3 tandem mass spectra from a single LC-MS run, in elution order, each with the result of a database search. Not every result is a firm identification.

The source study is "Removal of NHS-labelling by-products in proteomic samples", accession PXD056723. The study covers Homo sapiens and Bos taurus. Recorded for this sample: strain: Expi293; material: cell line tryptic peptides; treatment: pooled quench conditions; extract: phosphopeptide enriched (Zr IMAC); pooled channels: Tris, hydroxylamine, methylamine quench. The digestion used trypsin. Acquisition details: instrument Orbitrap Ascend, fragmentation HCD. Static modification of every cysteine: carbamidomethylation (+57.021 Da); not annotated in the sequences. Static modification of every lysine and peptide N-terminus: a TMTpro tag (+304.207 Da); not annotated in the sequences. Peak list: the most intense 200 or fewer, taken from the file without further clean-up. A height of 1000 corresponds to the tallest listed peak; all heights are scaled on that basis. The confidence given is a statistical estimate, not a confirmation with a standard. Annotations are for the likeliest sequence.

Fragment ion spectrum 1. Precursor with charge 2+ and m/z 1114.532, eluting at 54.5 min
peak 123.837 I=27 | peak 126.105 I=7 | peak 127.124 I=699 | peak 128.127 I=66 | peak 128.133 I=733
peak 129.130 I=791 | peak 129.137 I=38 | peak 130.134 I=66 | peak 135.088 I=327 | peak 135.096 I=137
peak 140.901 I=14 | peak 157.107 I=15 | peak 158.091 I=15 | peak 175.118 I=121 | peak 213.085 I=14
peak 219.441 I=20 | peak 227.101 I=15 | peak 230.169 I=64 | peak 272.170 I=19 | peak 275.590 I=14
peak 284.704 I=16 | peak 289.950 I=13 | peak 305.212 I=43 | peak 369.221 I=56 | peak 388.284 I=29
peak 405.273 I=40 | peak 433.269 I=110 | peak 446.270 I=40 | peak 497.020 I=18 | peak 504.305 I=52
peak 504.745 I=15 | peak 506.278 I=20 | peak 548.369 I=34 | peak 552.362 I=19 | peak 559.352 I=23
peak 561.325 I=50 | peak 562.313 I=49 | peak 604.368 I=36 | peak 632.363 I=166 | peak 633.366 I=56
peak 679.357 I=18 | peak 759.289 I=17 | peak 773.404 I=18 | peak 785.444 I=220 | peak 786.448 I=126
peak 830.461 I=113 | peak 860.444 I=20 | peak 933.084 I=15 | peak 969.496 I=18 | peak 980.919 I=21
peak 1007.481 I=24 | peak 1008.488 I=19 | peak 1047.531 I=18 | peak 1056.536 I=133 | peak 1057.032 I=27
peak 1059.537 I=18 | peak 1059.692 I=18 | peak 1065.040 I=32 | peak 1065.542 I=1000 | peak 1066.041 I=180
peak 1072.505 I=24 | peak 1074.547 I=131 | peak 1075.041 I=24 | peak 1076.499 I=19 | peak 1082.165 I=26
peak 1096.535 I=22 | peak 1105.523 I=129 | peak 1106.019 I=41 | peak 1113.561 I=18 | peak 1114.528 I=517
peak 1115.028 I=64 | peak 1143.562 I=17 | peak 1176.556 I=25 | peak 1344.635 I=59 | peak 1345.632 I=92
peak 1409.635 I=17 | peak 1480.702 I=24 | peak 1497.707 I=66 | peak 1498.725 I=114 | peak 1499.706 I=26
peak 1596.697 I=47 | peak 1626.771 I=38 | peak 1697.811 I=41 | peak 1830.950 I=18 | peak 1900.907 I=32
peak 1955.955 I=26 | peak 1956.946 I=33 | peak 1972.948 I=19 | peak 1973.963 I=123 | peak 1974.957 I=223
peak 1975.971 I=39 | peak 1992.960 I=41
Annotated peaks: 127.12 (tag reporter), 128.13 (tag reporter), 128.13 (tag reporter), 129.13 (tag reporter), 129.14 (tag reporter), 130.13 (tag reporter), 157.11 (y1-H2O), 158.09 (y1-NH3), 175.12 (y1), 305.21 (whole tag), 405.27 (a1), 433.27 (b1), 446.27 (y4), 504.31 (b2), 559.35 (y5), 561.33 (b3), 604.37 (a4), 632.36 (b4), 633.37 (b4 13C), 785.44 (y7), 786.45 (y7 13C), 1056.54 (b10-H2O), 1065.04 (precursor-H3PO4^2+), 1065.54 (precursor-H3PO4^2+ 13C), 1066.04 (precursor-H3PO4^2+ 13C2), 1074.55 (b10), 1105.52 (precursor-NH3^2+), 1106.02 (precursor-NH3^2+ 13C), 1143.56 (b11-H2O), 1344.64 (b14-H3PO4), 1345.63 (b14-H3PO4 13C), 1497.71 (y17-H3PO4)
Putative peptide: QAGAPGGSSGSGGS(ph)PELSALR as its M+1 isotope
ID confidence: 40%
Close rivals: QAGAPGGS(ph)SGSGGSPELSALR as its M+1 isotope (prob. 20%); QAGAPGGSS(ph)GSGGSPELSALR as its M+1 isotope (prob. 20%); QAGAPGGSSGS(ph)GGSPELSALR as its M+1 isotope (prob. 10%)

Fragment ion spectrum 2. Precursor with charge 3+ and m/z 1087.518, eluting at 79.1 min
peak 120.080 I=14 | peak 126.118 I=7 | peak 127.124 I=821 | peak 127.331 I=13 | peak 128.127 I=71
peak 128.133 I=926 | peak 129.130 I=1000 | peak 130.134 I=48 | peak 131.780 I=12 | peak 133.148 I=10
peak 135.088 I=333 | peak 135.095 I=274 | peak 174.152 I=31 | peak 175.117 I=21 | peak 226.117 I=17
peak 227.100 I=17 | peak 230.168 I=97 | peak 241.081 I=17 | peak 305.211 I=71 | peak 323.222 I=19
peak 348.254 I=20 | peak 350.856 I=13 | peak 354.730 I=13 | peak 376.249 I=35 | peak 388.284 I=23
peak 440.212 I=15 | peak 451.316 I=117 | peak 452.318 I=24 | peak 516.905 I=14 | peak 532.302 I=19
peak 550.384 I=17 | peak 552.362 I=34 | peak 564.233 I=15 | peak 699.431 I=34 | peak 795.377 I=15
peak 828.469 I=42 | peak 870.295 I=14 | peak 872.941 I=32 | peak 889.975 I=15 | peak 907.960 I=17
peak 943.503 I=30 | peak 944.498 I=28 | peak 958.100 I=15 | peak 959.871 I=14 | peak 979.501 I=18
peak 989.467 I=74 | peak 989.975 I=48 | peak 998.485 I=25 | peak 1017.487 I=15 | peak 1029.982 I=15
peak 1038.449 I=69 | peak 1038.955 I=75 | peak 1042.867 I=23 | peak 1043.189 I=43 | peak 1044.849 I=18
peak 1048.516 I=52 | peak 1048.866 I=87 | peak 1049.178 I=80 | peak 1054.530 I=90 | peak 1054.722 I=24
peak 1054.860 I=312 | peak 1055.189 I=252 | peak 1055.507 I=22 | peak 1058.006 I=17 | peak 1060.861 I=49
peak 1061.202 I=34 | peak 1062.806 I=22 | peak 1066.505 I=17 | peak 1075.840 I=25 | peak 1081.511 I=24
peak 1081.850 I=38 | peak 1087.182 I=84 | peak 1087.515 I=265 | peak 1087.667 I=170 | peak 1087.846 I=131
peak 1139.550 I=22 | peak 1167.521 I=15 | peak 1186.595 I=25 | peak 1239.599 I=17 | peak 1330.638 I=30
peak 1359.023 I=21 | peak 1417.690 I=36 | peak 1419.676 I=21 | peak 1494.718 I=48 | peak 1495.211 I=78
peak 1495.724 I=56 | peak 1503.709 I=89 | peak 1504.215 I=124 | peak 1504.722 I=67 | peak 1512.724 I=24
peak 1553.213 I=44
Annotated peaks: 120.08 (imm(F)), 126.12 (tag reporter), 127.12 (tag reporter), 128.13 (tag reporter), 128.13 (tag reporter), 129.13 (tag reporter), 130.13 (tag reporter), 133.15 (tag reporter), 305.21 (whole tag), 348.25 (a1), 376.25 (b1), 451.32 (y1), 452.32 (y1 13C), 532.30 (b3-H3PO4), 552.36 (y2), 699.43 (y3), 828.47 (y4), 872.94 (b12-H3PO4^2+), 943.50 (y5), 944.50 (y5 13C), 1054.53 (precursor-H3PO4^3+), 1054.86 (precursor-H3PO4^3+ 13C), 1055.19 (precursor-H3PO4^3+ 13C2), 1081.51 (precursor-NH3^3+), 1081.85 (precursor-NH3^3+ 13C), 1087.18 (precursor^3+), 1087.52 (precursor^3+ 13C), 1087.85 (precursor^3+ 13C2), 1186.60 (y7), 1330.64 (y9), 1417.69 (y10)
Putative peptide: ASS(ph)KGGGGYTCQSGSGWDEFTK as its M+1 isotope
ID confidence: 35%
Close rivals: ASSKGGGGYT(ph)CQSGSGWDEFTK as its M+1 isotope (prob. 20%); AS(ph)SKGGGGYTCQSGSGWDEFTK as its M+1 isotope (prob. 20%); ASSKGGGGY(ph)TCQSGSGWDEFTK as its M+1 isotope (prob. 5%)

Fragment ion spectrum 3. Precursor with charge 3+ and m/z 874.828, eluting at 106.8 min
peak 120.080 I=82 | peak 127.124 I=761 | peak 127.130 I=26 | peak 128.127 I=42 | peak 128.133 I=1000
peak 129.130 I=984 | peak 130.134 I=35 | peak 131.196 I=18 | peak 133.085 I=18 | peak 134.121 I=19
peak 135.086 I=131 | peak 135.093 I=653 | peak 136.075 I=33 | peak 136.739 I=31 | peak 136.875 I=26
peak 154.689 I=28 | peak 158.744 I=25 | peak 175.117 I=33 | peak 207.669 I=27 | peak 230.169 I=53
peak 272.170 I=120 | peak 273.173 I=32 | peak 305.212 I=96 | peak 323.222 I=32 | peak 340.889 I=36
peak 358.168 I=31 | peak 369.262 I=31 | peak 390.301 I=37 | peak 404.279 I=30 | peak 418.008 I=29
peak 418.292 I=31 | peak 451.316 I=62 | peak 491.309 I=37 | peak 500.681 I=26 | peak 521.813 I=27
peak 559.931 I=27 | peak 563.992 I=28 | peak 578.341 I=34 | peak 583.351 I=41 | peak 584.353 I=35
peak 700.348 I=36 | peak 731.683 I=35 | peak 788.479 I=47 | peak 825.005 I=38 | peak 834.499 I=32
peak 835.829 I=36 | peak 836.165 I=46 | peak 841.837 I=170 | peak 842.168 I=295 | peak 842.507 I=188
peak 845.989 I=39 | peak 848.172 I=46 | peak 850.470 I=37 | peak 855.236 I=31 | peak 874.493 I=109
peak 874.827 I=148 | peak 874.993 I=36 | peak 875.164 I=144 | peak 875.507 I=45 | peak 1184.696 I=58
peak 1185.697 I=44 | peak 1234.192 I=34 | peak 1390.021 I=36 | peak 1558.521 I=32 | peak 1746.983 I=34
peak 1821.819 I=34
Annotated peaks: 127.12 (tag reporter), 127.13 (tag reporter), 128.13 (tag reporter), 128.13 (tag reporter), 129.13 (tag reporter), 130.13 (tag reporter), 175.12 (y1), 272.17 (y2), 273.17 (y2 13C), 305.21 (whole tag), 404.28 (b1), 491.31 (b2), 578.34 (b3), 583.35 (y5), 584.35 (y5 13C), 788.48 (b5), 825.01 (y13-H3PO4^2+), 841.84 (precursor-H3PO4^3+), 842.17 (precursor-H3PO4^3+ 13C), 842.51 (precursor-H3PO4^3+ 13C2), 874.49 (precursor^3+), 874.83 (precursor^3+ 13C), 875.16 (precursor^3+ 13C2), 1746.98 (y13)
Putative peptide: VSSPLSPLSPGIKS(ph)PTIPR as its M+1 isotope
ID confidence: 60%
Close rivals: VSSPLSPLS(ph)PGIKSPTIPR as its M+1 isotope (prob. 25%)